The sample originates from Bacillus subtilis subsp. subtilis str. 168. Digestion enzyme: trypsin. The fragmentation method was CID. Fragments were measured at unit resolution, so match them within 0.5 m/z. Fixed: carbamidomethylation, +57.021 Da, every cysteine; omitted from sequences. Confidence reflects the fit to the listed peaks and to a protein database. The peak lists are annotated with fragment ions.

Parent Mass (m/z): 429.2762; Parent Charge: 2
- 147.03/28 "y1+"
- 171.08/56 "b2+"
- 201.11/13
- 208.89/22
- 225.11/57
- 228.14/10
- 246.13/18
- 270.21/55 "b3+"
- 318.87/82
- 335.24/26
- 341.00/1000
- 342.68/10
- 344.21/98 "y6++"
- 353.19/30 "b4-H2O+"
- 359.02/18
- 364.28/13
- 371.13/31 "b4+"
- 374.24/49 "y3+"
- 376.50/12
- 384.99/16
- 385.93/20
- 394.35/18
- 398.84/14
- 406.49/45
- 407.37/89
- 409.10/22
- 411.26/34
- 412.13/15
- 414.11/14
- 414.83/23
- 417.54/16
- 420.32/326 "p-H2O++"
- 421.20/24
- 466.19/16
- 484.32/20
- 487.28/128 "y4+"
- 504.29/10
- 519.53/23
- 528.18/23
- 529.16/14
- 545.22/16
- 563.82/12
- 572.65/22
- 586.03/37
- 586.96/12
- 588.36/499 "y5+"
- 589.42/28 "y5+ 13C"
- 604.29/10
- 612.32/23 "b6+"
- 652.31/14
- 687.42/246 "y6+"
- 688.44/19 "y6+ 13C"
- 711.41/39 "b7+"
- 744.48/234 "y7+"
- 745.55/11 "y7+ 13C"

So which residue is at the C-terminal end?
K, that is, lysine.

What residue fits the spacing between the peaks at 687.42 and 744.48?
Between the peaks lies a gap of 57.06, matching glycine (G), for which the residue mass is 57.02.

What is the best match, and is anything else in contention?
LGVTLQVK (99%)

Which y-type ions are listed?
y1, y3, y4, y5, y6 and y7.

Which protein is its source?
Organic hydroperoxide resistance protein OhrA (ohrA, O34762), residues 96 to 103.

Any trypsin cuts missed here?
No site was missed.

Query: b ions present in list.
b2, b3, b4, b6 and b7.